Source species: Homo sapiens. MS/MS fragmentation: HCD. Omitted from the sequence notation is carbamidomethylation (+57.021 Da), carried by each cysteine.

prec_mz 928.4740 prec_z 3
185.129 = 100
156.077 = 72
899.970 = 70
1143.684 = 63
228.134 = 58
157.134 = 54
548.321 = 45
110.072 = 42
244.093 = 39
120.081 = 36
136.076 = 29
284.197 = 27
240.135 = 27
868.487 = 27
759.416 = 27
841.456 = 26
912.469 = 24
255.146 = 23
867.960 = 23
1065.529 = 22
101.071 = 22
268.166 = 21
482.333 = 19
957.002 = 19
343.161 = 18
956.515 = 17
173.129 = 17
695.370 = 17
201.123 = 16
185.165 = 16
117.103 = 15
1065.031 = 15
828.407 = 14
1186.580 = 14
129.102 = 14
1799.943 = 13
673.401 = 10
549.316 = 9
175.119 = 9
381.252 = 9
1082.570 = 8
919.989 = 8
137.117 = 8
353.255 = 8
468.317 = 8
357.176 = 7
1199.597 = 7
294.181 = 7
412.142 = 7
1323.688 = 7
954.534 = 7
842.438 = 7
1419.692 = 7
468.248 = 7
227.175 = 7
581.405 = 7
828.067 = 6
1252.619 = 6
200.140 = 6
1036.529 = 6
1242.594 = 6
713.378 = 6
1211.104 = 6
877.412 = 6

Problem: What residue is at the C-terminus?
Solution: H = histidine.

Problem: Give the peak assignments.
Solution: 101.07: imm Q, 110.07: imm H, 120.08: imm F, 156.08: y1, 157.13: a2, 185.13: b2, 200.14: VQ-CO internal, 227.18: LI internal, 228.13: VQ internal, 244.09: QD internal, 255.15: y2, 268.17: LPG internal, 284.20: b3, 294.18: PPV internal, 343.16: VQD internal, 381.25: LPGL internal, 548.32: y5, 759.42: y7, 842.44: y15-H2O²⁺, 899.97: y16²⁺, 956.52: y17²⁺, 1036.53: y18²⁺, 1065.03: y19²⁺, 1065.53: y19²⁺ iso1, 1186.58: y21²⁺

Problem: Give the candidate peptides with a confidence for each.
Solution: AIVQDQGCLPGLILFM[Oxidation]DHPNPPVVH
Confidence in the match: confident, 99%

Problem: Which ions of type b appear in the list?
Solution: b2 and b3.